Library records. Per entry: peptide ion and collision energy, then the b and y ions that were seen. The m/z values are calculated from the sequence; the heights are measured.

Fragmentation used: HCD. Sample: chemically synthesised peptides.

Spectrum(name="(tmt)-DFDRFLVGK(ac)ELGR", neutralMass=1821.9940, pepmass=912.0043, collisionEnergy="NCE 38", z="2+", mz_values=np.array([175.119, 232.140, 345.197, 345.224, 474.267, 492.266, 607.292, 608.862, 644.373, 666.375, 701.394, 739.909, 763.394, 800.462, 824.948, 1023.546, 1060.615, 1179.636]), intensity_values=np.array([97, 27, 35, 67, 15, 14, 100, 63, 8, 13, 38, 40, 15, 22, 14, 7, 25, 7]), label=["y1", "y2", "b1", "y3", "y4", "b2", "b3", "y10 2+", "y5", "y11 2+", "y6", "y12 2+", "b4", "y7", "b12 2+", "b6", "y9", "b8"])

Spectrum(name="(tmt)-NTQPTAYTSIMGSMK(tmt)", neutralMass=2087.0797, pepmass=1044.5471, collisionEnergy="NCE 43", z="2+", mz_values=np.array([344.213, 376.276, 445.261, 507.316, 573.319, 594.348, 651.370, 670.372, 771.420, 782.410, 842.457, 895.494, 982.526, 1005.520, 1083.574, 1106.568, 1193.600, 1246.637, 1317.674, 1515.775]), intensity_values=np.array([100, 61, 90, 27, 99, 22, 44, 8, 23, 40, 21, 9, 11, 12, 11, 3, 6, 6, 4, 5]), label=["b1", "y1", "b2", "y2", "b3", "y3", "y4", "b4", "b5", "y5", "b6", "y6", "y7", "b7", "y8", "b8", "b9", "y9", "y10", "y12"])

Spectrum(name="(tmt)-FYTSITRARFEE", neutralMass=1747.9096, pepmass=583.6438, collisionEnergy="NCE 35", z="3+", mz_values=np.array([148.060, 377.239, 540.302, 549.811, 580.273, 605.315, 641.350, 651.310, 686.846, 728.382, 841.466]), intensity_values=np.array([31, 23, 46, 15, 8, 8, 31, 31, 23, 100, 8]), label=["y1", "b1", "b2", "b7 2+", "y4", "y10 2+", "b3", "y5", "y11 2+", "b4", "b5"])

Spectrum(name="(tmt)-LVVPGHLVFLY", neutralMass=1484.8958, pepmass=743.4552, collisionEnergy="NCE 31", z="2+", mz_values=np.array([295.165, 343.254, 416.766, 442.323, 473.308, 522.842, 541.391, 596.376, 652.918, 695.465, 832.524, 945.608, 1044.677]), intensity_values=np.array([2, 1, 100, 3, 82, 61, 11, 24, 3, 11, 5, 2, 1]), label=["y2", "b1", "b6 2+", "b2", "b7 2+", "b8 2+", "b3", "b9 2+", "b10 2+", "b5", "b6", "b7", "b8"])

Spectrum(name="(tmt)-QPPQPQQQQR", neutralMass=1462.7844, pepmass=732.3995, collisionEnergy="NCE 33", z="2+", mz_values=np.array([175.119, 358.229, 431.236, 455.282, 505.262, 553.789, 559.295, 680.393, 784.406, 905.504, 912.465, 1009.517, 1033.563, 1106.570, 1289.680]), intensity_values=np.array([6, 100, 2, 5, 4, 73, 2, 15, 13, 2, 2, 10, 2, 78, 2]), label=["y1", "b1", "y3", "b2", "y8 2+", "y9 2+", "y4", "b4", "y6", "b6", "y7", "y8", "b7", "y9", "b9"])

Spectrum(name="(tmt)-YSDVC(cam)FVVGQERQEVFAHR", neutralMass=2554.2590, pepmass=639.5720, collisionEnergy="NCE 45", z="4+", mz_values=np.array([175.119, 312.178, 383.215, 393.234, 480.266, 521.781, 530.283, 595.292, 629.352, 650.331, 678.842, 694.361, 728.376, 758.394, 777.910, 851.445, 854.392, 886.453, 931.460, 1001.460, 1199.597]), intensity_values=np.array([37, 4, 6, 9, 7, 3, 8, 100, 7, 1, 11, 28, 15, 6, 6, 5, 23, 7, 2, 6, 1]), label=["y1", "y2", "y3", "b1", "b2", "y8 2+", "y4", "b3", "y5", "y10 2+", "y11 2+", "b4", "y12 2+", "y6", "y13 2+", "y14 2+", "b5", "y7", "y15 2+", "b6", "b8"])

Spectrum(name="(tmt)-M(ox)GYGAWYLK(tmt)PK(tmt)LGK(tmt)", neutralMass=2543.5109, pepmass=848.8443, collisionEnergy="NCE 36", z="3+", mz_values=np.array([376.276, 377.206, 433.297, 500.850, 546.381, 597.290, 654.312, 679.479, 725.349, 736.021, 772.920, 817.552, 903.639, 910.592, 911.428, 946.110, 974.621, 1000.692, 1056.153, 1074.492, 1084.664, 1187.576, 1357.950, 1634.097]), intensity_values=np.array([25, 8, 19, 44, 12, 4, 2, 29, 7, 18, 19, 11, 6, 13, 4, 6, 15, 100, 7, 4, 34, 5, 9, 3]), label=["y1", "b1", "y2", "y5 2+", "y3", "b3", "b4", "y6 2+", "b5", "y7 2+", "b9 2+", "y8 2+", "y4", "y9 2+", "b6", "y10 2+", "y11 2+", "y5", "y12 2+", "b7", "y13 2+", "b8", "y6", "y8"])

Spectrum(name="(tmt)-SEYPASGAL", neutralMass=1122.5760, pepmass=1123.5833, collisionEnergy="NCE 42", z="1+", mz_values=np.array([132.102, 203.139, 317.202, 446.245, 515.282, 609.308, 706.361, 777.398]), intensity_values=np.array([2, 2, 51, 100, 2, 20, 5, 3]), label=["y1", "y2", "b1", "b2", "y6", "b3", "b4", "b5"])

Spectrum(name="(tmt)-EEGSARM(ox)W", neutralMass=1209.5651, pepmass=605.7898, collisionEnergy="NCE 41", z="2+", mz_values=np.array([205.097, 352.133, 359.213, 430.227, 488.255, 503.745, 545.277, 632.309, 703.346, 723.324, 852.367]), intensity_values=np.array([32, 5, 45, 82, 45, 6, 39, 100, 70, 3, 5]), label=["y1", "y2", "b1", "b6 2+", "b2", "b7 2+", "b3", "b4", "b5", "y6", "y7"])

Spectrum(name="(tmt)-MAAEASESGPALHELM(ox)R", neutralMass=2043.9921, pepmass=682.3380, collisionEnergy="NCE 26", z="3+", mz_values=np.array([175.119, 322.154, 351.174, 361.211, 407.716, 432.248, 435.238, 491.761, 503.285, 520.271, 563.787, 564.281, 628.309, 632.328, 671.825, 701.340, 703.365, 707.343, 741.366, 790.397, 805.888, 814.424, 842.902, 862.430, 885.461, 919.439, 935.947, 982.514, 1006.471, 1039.535, 1063.493, 1126.567, 1231.583, 1255.610, 1344.667]), intensity_values=np.array([19, 7, 37, 7, 19, 7, 15, 100, 11, 67, 74, 59, 15, 56, 11, 96, 74, 7, 30, 41, 30, 26, 4, 11, 15, 56, 19, 48, 37, 26, 67, 26, 15, 4, 15]), label=["y1", "y2", "y5 2+", "b1", "y6 2+", "b2", "y3", "y8 2+", "b3", "y9 2+", "y10 2+", "y4", "y11 2+", "b4", "y12 2+", "y5", "b5", "y13 2+", "b13 2+", "b6", "b14 2+", "y6", "y16 2+", "b15 2+", "y7", "b7", "b16 2+", "y8", "b8", "y9", "b9", "y10", "b11", "y11", "b12"])

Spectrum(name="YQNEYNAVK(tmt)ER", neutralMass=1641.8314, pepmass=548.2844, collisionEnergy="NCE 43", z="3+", mz_values=np.array([175.119, 292.129, 304.162, 331.213, 380.748, 406.172, 416.266, 473.288, 554.819, 619.341, 661.419, 676.362, 740.391, 760.488, 831.525, 945.568, 1108.631]), intensity_values=np.array([91, 28, 12, 15, 10, 5, 32, 54, 77, 42, 14, 100, 13, 10, 12, 19, 9]), label=["y1", "b2", "y2", "y3 2+", "y4 2+", "b3", "y5 2+", "y6 2+", "y7 2+", "y8 2+", "y3", "y9 2+", "y10 2+", "y4", "y5", "y6", "y7"])